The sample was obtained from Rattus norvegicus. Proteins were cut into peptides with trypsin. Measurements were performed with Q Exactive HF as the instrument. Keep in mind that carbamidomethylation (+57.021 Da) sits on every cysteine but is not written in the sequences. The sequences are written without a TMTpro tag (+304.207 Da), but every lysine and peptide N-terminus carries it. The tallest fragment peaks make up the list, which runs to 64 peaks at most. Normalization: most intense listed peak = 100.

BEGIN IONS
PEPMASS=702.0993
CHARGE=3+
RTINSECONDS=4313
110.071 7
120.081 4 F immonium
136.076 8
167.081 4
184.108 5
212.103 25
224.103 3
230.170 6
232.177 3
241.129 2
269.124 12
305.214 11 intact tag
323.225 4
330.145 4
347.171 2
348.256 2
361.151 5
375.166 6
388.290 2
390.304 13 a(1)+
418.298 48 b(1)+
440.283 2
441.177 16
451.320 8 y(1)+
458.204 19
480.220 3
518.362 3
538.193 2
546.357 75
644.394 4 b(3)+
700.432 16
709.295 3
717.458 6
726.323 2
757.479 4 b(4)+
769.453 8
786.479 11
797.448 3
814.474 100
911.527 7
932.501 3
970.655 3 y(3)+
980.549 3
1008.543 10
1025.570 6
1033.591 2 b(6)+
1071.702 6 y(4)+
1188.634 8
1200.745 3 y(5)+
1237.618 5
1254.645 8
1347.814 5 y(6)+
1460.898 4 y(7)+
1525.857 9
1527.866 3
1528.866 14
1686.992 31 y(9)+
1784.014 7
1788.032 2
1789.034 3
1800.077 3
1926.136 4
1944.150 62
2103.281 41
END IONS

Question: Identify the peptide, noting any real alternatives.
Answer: LPELFETSKK, 0.99

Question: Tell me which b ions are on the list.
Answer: b1, b3, b4 and b6.